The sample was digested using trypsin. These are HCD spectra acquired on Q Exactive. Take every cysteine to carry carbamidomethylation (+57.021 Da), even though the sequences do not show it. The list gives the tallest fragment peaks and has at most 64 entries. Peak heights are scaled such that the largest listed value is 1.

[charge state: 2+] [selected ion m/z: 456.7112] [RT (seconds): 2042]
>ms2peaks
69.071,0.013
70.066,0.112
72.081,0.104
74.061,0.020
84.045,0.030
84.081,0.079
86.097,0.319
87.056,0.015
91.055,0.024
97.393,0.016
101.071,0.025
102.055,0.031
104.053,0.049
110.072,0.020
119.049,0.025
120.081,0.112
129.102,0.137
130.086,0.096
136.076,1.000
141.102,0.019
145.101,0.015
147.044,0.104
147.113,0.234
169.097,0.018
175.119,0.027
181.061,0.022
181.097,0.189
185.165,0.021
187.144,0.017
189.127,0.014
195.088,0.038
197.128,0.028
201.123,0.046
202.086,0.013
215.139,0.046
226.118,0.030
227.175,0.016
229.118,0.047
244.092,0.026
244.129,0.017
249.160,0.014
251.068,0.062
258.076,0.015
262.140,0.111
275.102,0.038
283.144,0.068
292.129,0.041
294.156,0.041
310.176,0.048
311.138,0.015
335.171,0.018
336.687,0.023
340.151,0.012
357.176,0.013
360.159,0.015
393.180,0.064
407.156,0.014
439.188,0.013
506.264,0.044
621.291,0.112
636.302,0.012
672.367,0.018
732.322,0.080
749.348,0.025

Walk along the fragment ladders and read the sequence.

Taking the precursor at m/z 456.7112 with its charge of 2+, we get a neutral mass of 911.408 Da.

y ions in order from the C-terminus, measured from water plus a proton (19.018):
y1 147.113: +128.095 = K
y2 262.140: +115.027 = D
y3 393.180: +131.040 = M
y4 506.264: +113.084 = L/I
y5 621.291: +115.027 = D
y6 749.348: +128.057 = Q
From the last y ion up to MH+: 163.07 = Y

The b series is read from the N-terminus and starts from a proton (1.007):
b2 292.129: +291.122 = a gap consistent with Q + Y
b3 407.156: +115.027 = D

Matched peptide: YQDLMDK. Calculated mass: 911.406 Da. Caveat: nothing in these steps tells L from I.

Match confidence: 0.99
Matched peaks: immonium Q-NH3 (84.045), immonium K-NH3 (84.081), immonium L/I (86.097), immonium Q (101.071), immonium M (104.053), y1-H2O (129.102), y1-NH3 (130.086), immonium Y (136.076), y1 (147.113), internal DL-CO (201.123), internal DL (229.118), internal QD (244.092), y2-H2O (244.129), y2 (262.140), b2-NH3 (275.102), b2 (292.129), internal QDL (357.176), internal DLM (360.159), y3 (393.180), b3 (407.156), y4 (506.264), y5 (621.291), y6-NH3 (732.322), y6 (749.348)